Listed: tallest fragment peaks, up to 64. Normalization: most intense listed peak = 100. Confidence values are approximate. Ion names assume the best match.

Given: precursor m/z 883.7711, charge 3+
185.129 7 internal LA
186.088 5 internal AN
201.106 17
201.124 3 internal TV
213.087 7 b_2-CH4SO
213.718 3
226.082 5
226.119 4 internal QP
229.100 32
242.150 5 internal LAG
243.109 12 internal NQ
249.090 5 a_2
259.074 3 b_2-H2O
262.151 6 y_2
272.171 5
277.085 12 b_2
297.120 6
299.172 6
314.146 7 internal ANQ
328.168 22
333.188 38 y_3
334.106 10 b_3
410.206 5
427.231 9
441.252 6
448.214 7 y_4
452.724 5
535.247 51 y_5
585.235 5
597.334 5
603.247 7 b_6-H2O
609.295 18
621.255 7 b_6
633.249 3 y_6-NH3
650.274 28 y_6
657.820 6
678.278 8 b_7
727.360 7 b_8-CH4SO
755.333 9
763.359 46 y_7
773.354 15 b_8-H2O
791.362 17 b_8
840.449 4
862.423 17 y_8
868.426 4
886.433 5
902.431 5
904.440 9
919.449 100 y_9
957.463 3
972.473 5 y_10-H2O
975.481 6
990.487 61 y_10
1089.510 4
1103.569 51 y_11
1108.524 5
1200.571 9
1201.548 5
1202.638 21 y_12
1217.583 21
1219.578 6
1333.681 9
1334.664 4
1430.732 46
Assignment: M[Oxidation]EGSTVGIVANQPM[Oxidation]VLAGVLDSDASR (98%)
Modified residues: oxidation on M1 and oxidation on M14; Calculated mass: 2648.2786 Da; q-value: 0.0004; Protein match: Propionyl-CoA carboxylase beta chain (SAMN04488557_1583, A0A1I7NCN1); Position in protein: 314-339; Precursor neutral mass: 2648.291 Da

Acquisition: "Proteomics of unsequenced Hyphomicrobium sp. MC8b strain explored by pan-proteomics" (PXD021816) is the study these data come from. organism=Hyphomicrobium sp. MC8b. Conditions of this sample: strain: MC8b; material: cells; medium: mineral minimal medium; time: exponential phase; genome: PRJEB40967. Digestion: trypsin. Tandem mass spectra were obtained on Q Exactive HF.